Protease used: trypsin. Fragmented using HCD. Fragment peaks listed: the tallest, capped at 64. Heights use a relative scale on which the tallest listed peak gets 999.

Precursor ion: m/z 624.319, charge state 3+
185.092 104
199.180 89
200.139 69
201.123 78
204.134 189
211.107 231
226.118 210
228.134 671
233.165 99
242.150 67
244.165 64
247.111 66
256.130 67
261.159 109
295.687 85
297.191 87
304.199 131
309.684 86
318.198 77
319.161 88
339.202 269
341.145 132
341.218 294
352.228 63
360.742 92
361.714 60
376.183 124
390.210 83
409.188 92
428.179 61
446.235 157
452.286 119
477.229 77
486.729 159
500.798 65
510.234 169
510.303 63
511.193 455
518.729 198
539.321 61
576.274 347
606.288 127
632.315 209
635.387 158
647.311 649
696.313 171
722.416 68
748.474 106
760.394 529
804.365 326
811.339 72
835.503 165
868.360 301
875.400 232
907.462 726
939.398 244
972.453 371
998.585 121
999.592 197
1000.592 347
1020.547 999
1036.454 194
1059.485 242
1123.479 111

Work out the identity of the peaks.
297.191: b3
309.684: b6-NH3^2+
318.198: b6^2+
409.188: y3
446.235: y4-CH4SO
486.729: y9-CH4SO^2+
510.234: y4
518.729: y9^2+
632.315: y5-CH4SO
635.387: b6
696.313: y5
748.474: b7
804.365: y7-CH4SO
811.339: y6
835.503: b8
868.360: y7
875.400: y8-CH4SO
939.398: y8
972.453: y9-CH4SO
1036.454: y9
1059.485: y10-CH4SO
1123.479: y10

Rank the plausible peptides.
PAKPQLISPAGDWTSM[Oxidation]R
How sure: 99%
Apparently also in the isolation window: VQLFIAGESQR [z=2] - b2 228.134, b3 341.218, y3 390.210, y5 576.274, y6 647.311, y7 760.394, y8 907.462, y9 1020.547